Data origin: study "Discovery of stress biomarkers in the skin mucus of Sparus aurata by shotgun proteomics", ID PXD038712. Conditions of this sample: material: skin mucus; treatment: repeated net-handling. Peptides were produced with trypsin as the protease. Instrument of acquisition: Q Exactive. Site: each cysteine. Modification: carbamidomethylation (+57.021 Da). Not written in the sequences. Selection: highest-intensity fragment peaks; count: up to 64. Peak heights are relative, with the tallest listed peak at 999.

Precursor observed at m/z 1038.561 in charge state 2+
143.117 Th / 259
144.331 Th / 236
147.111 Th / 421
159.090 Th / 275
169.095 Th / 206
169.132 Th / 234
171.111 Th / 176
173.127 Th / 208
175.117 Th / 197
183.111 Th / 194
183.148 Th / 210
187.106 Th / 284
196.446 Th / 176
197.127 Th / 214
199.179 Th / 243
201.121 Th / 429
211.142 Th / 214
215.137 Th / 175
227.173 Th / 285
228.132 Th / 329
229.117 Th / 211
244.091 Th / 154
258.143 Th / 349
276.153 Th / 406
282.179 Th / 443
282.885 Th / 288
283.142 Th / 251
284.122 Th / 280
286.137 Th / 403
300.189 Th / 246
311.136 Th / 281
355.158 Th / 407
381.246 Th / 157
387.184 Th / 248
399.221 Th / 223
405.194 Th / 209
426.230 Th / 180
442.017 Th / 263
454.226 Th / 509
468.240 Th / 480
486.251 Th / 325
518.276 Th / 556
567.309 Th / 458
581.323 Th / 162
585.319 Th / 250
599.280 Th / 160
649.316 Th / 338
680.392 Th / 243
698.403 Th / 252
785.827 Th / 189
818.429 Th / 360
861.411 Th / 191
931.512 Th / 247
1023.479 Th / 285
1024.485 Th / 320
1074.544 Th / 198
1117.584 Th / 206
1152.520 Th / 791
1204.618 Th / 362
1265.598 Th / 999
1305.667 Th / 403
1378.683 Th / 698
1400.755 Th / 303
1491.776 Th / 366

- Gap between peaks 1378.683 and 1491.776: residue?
  That is a gap of 113.093, so it matches leucine or isoleucine (L/I) (residue mass 113.084).

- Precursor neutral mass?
  The m/z less the proton mass (1.00728), all multiplied by 2, is 2075.107 Da.

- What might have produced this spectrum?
  LSVADVLLLECTLMLEEK (probable, 90%)

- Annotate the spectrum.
  143.12 = int(VA-28); 147.11 = y_1; 169.10 = int(SV-18); 171.11 = int(VA); 173.13 = a_2; 183.11 = b_2-18; 187.11 = int(SV); 197.13 = int(TL-18); 199.18 = int(LL-28); 201.12 = b_2; 215.14 = int(TL); 227.17 = int(LL); 258.14 = y_2-18; 276.15 = y_2; 282.18 = b_3-18; 286.14 = int(VAD); 300.19 = b_3; 387.18 = y_3-18; 399.22 = int(ADVL); 405.19 = y_3; 468.24 = b_5-18; 486.25 = b_5; 518.28 = y_4; 567.31 = b_6-18; 585.32 = b_6; 649.32 = y_5; 680.39 = b_7-18; 698.40 = b_7; 1023.48 = y_8; 1024.49 = y_8 M+1; 1152.52 = y_9; 1265.60 = y_10; 1378.68 = y_11; 1491.78 = y_12

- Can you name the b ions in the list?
  b2, b3, b5, b6 and b7.

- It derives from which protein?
  Glutathione S-transferase (GST3, M9P0A9), residues 149 to 166.